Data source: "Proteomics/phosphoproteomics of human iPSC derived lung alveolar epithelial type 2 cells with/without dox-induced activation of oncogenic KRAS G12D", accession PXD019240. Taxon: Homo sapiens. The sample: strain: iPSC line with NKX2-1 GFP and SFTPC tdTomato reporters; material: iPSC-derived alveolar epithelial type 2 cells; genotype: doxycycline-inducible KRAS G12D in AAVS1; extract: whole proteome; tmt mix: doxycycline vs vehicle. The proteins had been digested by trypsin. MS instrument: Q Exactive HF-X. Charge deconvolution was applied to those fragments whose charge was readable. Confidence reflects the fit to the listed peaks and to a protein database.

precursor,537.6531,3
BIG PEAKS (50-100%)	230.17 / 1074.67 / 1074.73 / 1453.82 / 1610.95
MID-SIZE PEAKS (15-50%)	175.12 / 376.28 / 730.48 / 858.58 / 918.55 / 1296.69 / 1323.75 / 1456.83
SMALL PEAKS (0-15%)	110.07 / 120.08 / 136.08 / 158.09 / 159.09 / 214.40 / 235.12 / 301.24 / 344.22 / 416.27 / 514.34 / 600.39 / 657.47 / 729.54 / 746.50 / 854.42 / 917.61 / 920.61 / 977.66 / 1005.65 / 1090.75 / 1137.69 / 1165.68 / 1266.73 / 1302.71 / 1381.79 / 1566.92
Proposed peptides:
1. (tmt)-GK(tmt)ITFC(cam)TGIR, probability 99%
Modifications: a TMT 6/10/11-plex tag on the N-terminus, a TMT 6/10/11-plex tag on K2 and carbamidomethylation on C6 | Mass error: -0.3 ppm | Bond coverage: 7 of 9 | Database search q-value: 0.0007 | Protein's organism: Homo sapiens | Neutral mass: 1609.937 Da | Stretches of unproven order: G1-I3
Marked peaks: 120.08 Imm-F | 158.09 y1-NH3 | 175.12 y1 | 230.17 intact tag | 729.54 a3 | 854.42 y7 | 858.58 b4 | 977.66 a5 | 1005.65 b5 | 1137.69 a6 | 1165.68 b6 | 1266.73 b7 | 1323.75 b8 | 1610.95 parent